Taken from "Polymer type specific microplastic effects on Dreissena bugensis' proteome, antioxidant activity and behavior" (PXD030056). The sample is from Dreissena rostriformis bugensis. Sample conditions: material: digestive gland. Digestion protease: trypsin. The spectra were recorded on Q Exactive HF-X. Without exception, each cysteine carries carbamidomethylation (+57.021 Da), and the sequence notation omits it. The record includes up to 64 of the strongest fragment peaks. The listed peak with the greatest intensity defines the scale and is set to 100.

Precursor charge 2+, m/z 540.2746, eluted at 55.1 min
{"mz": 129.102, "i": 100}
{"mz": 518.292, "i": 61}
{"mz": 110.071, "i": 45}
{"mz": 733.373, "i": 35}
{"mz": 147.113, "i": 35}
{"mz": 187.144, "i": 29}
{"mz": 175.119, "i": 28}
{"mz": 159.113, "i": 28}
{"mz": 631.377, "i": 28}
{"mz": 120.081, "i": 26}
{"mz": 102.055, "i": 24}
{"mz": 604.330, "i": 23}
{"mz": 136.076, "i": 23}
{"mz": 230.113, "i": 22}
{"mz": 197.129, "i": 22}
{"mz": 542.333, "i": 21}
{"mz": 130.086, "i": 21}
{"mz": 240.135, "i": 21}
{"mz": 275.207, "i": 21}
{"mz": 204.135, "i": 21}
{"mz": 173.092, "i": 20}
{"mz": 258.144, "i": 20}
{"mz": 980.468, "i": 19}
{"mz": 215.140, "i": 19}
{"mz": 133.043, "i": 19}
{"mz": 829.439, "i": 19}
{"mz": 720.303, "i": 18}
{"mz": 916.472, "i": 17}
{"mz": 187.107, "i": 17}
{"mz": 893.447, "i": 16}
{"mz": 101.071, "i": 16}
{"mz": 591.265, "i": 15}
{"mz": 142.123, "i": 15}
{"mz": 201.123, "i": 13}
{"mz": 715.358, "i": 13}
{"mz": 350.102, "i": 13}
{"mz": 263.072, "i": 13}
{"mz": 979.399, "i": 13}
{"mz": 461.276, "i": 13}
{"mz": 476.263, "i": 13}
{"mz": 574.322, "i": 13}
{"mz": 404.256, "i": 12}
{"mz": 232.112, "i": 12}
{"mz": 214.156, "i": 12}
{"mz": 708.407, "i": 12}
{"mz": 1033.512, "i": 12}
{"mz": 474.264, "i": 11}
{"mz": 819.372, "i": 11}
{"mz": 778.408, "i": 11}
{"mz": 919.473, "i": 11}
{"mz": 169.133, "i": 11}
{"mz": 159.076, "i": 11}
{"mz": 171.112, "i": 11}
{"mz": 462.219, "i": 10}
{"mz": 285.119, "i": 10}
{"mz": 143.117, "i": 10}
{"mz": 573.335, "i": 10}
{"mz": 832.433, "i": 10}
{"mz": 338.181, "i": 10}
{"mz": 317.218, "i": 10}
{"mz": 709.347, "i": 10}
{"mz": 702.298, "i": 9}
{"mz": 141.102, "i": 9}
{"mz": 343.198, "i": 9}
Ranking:
#1 VSDM(ox)LGGSLGK (confidence 0.99)
Modifications: oxidation on M4
Formula: C44H78N12O17S
Precursor error: +1.7 ppm
Share of listed intensity explained: 40%
Bond coverage: 10 of 10
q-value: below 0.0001
Residues the ladder does not order: none
Annotation:
{"mz": 129.102, "i": 100} "y1-H2O"
{"mz": 518.292, "i": 61} "y6"
{"mz": 110.071, "i": 45} "?"
{"mz": 733.373, "i": 35} "?"
{"mz": 147.113, "i": 35} "y1"
{"mz": 187.144, "i": 29} "?"
{"mz": 175.119, "i": 28} "?"
{"mz": 159.113, "i": 28} "a2"
{"mz": 631.377, "i": 28} "y7"
{"mz": 120.081, "i": 26} "?"
{"mz": 102.055, "i": 24} "?"
{"mz": 604.330, "i": 23} "?"
{"mz": 136.076, "i": 23} "?"
{"mz": 230.113, "i": 22} "?"
{"mz": 197.129, "i": 22} "?"
{"mz": 542.333, "i": 21} "?"
{"mz": 130.086, "i": 21} "y1-NH3"
{"mz": 240.135, "i": 21} "internal GSL-H2O"
{"mz": 275.207, "i": 21} "?"
{"mz": 204.135, "i": 21} "y2"
{"mz": 173.092, "i": 20} "?"
{"mz": 258.144, "i": 20} "internal GSL"
{"mz": 980.468, "i": 19} "y10"
{"mz": 215.140, "i": 19} "?"
{"mz": 133.043, "i": 19} "?"
{"mz": 829.439, "i": 19} "y9-CH4SO"
{"mz": 720.303, "i": 18} "?"
{"mz": 916.472, "i": 17} "y10-CH4SO"
{"mz": 187.107, "i": 17} "b2"
{"mz": 893.447, "i": 16} "y9"
{"mz": 101.071, "i": 16} "?"
{"mz": 591.265, "i": 15} "?"
{"mz": 142.123, "i": 15} "?"
{"mz": 201.123, "i": 13} "?"
{"mz": 715.358, "i": 13} "?"
{"mz": 350.102, "i": 13} "internal SDM(ox)"
{"mz": 263.072, "i": 13} "?"
{"mz": 979.399, "i": 13} "?"
{"mz": 461.276, "i": 13} "y5"
{"mz": 476.263, "i": 13} "?"
{"mz": 574.322, "i": 13} "?"
{"mz": 404.256, "i": 12} "y4"
{"mz": 232.112, "i": 12} "?"
{"mz": 214.156, "i": 12} "?"
{"mz": 708.407, "i": 12} "?"
{"mz": 1033.512, "i": 12} "?"
{"mz": 474.264, "i": 11} "?"
{"mz": 819.372, "i": 11} "?"
{"mz": 778.408, "i": 11} "y8"
{"mz": 919.473, "i": 11} "?"
{"mz": 169.133, "i": 11} "?"
{"mz": 159.076, "i": 11} "?"
{"mz": 171.112, "i": 11} "?"
{"mz": 462.219, "i": 10} "?"
{"mz": 285.119, "i": 10} "?"
{"mz": 143.117, "i": 10} "?"
{"mz": 573.335, "i": 10} "?"
{"mz": 832.433, "i": 10} "?"
{"mz": 338.181, "i": 10} "?"
{"mz": 317.218, "i": 10} "y3"
{"mz": 709.347, "i": 10} "?"
{"mz": 702.298, "i": 9} "?"
{"mz": 141.102, "i": 9} "?"
{"mz": 343.198, "i": 9} "?"
Apparently also in the isolation window: LTQLENSVEAEEKK/3 at m/z 539.95, with b2 215.14, y2 275.21, b3 343.20, y5 604.33, y6 733.37, y8 919.47, y9 1033.51